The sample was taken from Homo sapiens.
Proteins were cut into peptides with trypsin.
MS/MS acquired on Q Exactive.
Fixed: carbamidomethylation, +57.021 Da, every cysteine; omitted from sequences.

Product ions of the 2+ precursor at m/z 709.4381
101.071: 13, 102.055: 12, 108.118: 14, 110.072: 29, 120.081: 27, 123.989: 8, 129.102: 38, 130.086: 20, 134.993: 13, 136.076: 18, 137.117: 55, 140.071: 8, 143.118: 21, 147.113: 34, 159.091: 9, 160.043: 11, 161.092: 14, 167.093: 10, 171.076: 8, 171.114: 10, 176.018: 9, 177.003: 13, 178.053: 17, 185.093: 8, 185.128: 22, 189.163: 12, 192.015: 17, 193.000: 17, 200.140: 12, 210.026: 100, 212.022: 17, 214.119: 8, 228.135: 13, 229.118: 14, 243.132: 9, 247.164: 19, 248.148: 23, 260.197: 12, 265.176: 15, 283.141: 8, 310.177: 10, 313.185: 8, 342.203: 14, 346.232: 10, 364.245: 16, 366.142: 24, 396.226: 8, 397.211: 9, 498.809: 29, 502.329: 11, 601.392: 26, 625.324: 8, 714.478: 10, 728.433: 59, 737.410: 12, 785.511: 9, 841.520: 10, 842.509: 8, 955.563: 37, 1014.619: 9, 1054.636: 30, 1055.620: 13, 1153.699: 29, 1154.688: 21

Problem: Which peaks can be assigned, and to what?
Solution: 101.071 Imm-Q, 120.081 Imm-F, 185.128 y1, 247.164 b2-H2O, 248.148 b2-NH3, 265.176 b2, 313.185 VVN internal, 346.232 b3-H2O, 364.245 b3, 728.433 y6, 841.520 y7, 955.563 y8, 1054.636 y9, 1153.699 y10

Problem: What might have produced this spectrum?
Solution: {"K[Label:13C(6)15N(2)]QVVNIPSFIVR[Label:13C(6)15N(4)]": "99%"}